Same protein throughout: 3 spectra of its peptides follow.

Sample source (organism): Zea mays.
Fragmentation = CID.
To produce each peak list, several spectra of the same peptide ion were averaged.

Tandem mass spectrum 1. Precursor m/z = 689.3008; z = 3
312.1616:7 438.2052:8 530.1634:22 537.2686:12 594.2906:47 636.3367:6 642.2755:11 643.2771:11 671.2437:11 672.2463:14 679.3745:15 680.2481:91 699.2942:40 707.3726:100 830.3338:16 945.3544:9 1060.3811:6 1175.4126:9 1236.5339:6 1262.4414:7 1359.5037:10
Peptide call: AHGTAVGLPSDDDMGNSEVGH, probability 0.99
Interpreted peaks:
| m/z | ion |
|---|---|
| 707.37 | b8 |
| 680.25 | y13^2 |
| 594.29 | b7 |
| 699.29 | y7 |
| 530.16 | internal PSDDD |
| 830.33 | y8 |
| 679.37 | a8 |
| 537.27 | b6 |
| 671.24 | y13-H2O^2 |
| 642.28 | y6 |
| 1359.50 | y13 |
| 945.35 | y9 |
| 1175.41 | y11 |
| 438.21 | b5 |
| 312.16 | y3 |
| 1262.44 | y12 |
| 1236.53 | b13 |
| 1060.38 | y10 |

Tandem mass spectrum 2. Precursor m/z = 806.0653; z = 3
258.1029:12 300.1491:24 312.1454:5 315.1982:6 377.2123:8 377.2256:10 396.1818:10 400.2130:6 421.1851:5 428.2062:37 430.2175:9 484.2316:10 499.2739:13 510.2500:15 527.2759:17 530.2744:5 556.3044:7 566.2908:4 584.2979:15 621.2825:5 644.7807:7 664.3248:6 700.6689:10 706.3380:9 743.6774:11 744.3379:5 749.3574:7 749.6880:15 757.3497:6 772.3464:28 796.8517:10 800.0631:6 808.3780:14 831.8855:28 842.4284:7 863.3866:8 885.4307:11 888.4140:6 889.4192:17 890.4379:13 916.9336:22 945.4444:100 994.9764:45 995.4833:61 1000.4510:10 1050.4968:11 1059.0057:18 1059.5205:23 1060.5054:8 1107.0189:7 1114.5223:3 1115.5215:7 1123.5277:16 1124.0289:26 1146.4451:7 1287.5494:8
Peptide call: AVEQVGGIYLVTADHGNAEDMVK, probability 0.99
Interpreted peaks:
| m/z | ion |
|---|---|
| 945.44 | y18^2 |
| 995.48 | y19^2 isotope |
| 994.98 | y19^2 |
| 428.21 | b4 |
| 831.89 | y15^2 |
| 1124.03 | y21^2 isotope |
| 300.15 | b3 |
| 1059.52 | y20^2 isotope |
| 916.93 | y17^2 |
| 1059.01 | y20^2 |
| 527.28 | b5 |
| 1123.53 | y21^2 |
| 749.69 | y21^3 isotope |
| 584.30 | b6 |
| 510.25 | b5-NH3 |
| 499.27 | a5 |
| 258.10 | internal EQ |
| 1050.50 | y20-NH3^2 |
| 1000.45 | y9 |
| 706.34 | y20^3 |
| 1287.55 | y12 |
| 377.21 | y3 |
| 863.39 | y8 |
| 556.30 | a6 |
| 749.36 | y21^3 |
| 400.21 | a4 |
| 800.06 | precursor-H2O^3 |
| 888.41 | y16^2 |
| 621.28 | y5 |
| 566.29 | b6-H2O |
| 1114.52 | y21-H2O^2 |

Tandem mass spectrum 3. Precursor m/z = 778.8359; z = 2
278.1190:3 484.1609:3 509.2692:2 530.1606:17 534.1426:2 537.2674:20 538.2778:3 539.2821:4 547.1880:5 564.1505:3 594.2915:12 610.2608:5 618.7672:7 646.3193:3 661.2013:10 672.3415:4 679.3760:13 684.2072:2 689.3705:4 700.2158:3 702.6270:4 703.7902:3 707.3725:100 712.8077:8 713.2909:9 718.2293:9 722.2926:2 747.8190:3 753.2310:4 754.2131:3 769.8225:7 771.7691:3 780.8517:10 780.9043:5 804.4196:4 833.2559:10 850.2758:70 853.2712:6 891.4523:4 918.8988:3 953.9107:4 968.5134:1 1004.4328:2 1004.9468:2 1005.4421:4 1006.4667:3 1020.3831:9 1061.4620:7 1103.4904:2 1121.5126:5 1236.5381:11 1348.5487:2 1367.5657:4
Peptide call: AHGTAVGLPSDDDMGN, probability 0.99
Interpreted peaks:
| m/z | ion |
|---|---|
| 707.37 | b8 |
| 850.28 | y8 |
| 537.27 | b6 |
| 530.16 | internal PSDDD |
| 679.38 | a8 |
| 594.29 | b7 |
| 1236.54 | b13 |
| 661.20 | internal PSDDDM |
| 833.26 | y8-NH3 |
| 1020.38 | y10 |
| 712.81 | b15^2 |
| 618.77 | b13^2 |
| 769.82 | precursor-H2O^2 |
| 1121.51 | b12 |
| 1367.57 | b14 |
| 689.37 | b8-H2O |
| 804.42 | b9 |
| 891.45 | b10 |
| 753.23 | y7 |
| 1006.47 | b11 |
| 538.28 | b6 isotope |
| 703.79 | b15-H2O^2 |
| 1348.55 | y14 |
| 534.14 | y5-NH3 |
| 509.27 | a6 |
| 1103.49 | b12-H2O |

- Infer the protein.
  2,3-bisphosphoglycerate-independent phosphoglycerate mutase (P30792).

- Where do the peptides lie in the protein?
  AHGTAVGLPSDDDMGN (65-80), AHGTAVGLPSDDDMGNSEVGH (65-85), AVEQVGGIYLVTADHGNAEDMVK (458-480).

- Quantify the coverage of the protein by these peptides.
  44 of 559 amino acid residues (8%).